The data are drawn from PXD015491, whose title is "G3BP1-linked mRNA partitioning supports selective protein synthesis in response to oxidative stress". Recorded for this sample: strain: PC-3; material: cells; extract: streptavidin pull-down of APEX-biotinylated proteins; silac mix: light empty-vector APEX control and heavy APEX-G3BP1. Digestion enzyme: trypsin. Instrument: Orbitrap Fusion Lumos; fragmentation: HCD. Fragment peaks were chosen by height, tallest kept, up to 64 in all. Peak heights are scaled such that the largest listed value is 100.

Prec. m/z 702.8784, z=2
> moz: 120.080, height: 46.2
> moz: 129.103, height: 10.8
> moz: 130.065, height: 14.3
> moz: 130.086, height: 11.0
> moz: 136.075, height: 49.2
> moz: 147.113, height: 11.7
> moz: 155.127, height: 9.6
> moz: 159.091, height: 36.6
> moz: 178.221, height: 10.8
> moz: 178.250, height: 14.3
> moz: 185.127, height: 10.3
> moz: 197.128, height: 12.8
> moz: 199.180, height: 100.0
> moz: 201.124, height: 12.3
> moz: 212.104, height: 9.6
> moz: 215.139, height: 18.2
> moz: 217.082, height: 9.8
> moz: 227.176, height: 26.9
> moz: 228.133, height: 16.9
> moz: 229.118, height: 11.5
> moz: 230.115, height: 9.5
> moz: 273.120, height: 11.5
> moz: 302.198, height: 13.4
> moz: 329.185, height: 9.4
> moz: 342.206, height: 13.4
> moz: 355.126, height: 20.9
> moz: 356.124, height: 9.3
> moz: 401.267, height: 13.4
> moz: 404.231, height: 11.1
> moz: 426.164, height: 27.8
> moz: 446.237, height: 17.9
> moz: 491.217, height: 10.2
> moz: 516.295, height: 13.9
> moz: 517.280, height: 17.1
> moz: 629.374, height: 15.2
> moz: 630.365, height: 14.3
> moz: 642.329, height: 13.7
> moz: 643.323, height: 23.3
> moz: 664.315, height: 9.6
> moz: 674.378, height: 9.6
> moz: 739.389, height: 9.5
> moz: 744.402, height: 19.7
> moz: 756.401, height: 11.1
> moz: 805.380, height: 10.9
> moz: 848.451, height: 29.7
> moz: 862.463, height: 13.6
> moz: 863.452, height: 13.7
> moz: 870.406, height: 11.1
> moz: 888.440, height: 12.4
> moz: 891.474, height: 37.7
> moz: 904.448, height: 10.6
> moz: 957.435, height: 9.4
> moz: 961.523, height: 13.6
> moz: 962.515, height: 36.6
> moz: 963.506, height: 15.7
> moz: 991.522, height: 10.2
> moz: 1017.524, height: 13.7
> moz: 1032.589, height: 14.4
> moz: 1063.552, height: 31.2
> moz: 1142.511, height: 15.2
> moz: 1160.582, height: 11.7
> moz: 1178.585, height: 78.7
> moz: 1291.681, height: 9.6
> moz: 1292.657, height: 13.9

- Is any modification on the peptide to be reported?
  Yes: a heavy SILAC label on K12.

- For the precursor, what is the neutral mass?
  The value is 1403.742 Da, the product of (m/z − 1.00728) and 2.

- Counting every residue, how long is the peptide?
  12 residues in total.

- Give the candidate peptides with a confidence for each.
  LLDTAFDLDVFK[Label:13C(6)15N(2)]
Certainty: confident
Competing matches: none in contention

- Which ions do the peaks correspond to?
  imm. F (120.080); y1+ (155.127); a2+ (199.180); internal-LD-CO (201.124); internal-DT (217.082); b2+ (227.176); internal-LD (229.118); y2+ (302.198); b3+ (342.206); y3+ (401.267); y7++ (446.237); internal-FDLD (491.217); y4+ (516.295); y5+ (629.374); y6+ (744.402); y7+ (891.474); y8+ (962.515); y9+ (1063.552); y10-H2O+ (1160.582); y10+ (1178.585); y11+ (1291.681)